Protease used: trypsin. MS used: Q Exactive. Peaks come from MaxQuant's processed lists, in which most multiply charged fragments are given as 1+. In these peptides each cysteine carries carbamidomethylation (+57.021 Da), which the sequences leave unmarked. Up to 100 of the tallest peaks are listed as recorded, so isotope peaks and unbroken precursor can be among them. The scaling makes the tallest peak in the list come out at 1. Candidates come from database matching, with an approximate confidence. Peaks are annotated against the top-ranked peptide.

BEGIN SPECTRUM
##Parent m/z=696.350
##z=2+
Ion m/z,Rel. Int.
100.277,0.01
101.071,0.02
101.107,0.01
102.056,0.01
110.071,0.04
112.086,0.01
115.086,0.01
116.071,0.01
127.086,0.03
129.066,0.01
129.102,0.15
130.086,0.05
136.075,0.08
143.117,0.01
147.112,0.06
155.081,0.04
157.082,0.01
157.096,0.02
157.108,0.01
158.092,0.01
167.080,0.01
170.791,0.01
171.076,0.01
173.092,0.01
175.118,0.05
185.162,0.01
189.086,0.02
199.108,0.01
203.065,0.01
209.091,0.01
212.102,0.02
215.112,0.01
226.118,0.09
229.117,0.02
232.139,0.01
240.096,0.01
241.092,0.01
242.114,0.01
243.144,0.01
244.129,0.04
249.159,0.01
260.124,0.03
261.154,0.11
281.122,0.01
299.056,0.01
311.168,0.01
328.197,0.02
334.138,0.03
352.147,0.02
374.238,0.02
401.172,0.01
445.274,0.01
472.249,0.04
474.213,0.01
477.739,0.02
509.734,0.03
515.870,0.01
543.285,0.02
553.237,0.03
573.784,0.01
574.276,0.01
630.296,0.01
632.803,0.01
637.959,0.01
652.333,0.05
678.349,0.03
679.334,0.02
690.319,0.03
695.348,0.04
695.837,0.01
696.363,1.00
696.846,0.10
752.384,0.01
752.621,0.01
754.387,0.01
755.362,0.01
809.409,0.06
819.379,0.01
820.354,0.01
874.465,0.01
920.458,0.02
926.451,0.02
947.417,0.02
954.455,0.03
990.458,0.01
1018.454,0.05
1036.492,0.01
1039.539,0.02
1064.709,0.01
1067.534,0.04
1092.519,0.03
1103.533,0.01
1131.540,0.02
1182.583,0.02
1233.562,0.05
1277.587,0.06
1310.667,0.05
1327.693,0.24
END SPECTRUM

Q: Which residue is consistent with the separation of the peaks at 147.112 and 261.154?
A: The gap is 114.042, which matches asparagine (N), residue mass 114.043.

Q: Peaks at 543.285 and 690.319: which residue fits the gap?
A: The interval measures 147.034 and matches methionine (M) with oxidation, residue mass 147.035.

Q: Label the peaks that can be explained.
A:
- y1, 147.112
- y2, 261.154
- y3, 374.238
- y4, 445.274
- b4, 472.249
- b5, 543.285
- b6, 690.319
- b8, 947.417
- b8^2, 474.213
- b9, 1018.454
- b9^2, 509.734
- b10, 1131.540
- y1-18, 129.102
- y1-17, 130.086
- y2-18, 243.144
- y2-17, 244.129
- y10-17^2, 553.237
- b7-64, 755.362
- b9-64, 954.455
- a9, 990.458
- immonium Q, 101.071
- immonium K, 101.107
- immonium E, 102.056
- immonium R-17, 112.086

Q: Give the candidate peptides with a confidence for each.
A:
1. RISDAM[Oxidation]EQALNK (very strong)

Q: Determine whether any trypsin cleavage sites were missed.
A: Number missed: 1, directly after R1.